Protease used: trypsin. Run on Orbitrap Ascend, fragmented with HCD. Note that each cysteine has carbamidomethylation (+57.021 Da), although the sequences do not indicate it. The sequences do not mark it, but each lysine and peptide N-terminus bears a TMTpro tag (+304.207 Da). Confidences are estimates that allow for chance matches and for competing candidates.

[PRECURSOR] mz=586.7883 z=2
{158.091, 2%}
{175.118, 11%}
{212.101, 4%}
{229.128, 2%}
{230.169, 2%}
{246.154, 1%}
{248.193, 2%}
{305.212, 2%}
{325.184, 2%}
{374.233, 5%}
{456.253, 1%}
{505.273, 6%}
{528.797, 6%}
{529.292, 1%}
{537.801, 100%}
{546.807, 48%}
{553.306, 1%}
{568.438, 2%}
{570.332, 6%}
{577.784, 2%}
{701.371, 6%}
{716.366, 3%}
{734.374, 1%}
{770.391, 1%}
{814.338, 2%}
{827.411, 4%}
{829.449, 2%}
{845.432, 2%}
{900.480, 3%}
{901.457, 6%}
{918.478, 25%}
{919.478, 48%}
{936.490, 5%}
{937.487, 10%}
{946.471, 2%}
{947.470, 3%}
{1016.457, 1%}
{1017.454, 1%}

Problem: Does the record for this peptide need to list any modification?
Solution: Yes (phosphorylation on S1).

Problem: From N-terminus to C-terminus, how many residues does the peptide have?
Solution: Residues: 7.

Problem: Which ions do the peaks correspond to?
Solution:
158.091 → y1-NH3
175.118 → y1
212.101 → internal-PN
229.128 → y2-NH3
246.154 → y2
305.212 → tag ion
325.184 → internal-PNL
456.253 → y4-NH3
505.273 → b2-H3PO4
537.801 → precursor-H3PO4(2+)
553.306 → y5-NH3
570.332 → y5
577.784 → precursor-H2O(2+)
701.371 → y6
716.366 → b4-H3PO4
814.338 → b4
829.449 → b5-H3PO4
900.480 → b6-H3PO4

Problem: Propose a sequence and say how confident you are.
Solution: S(ph)MPNLAR - 0.99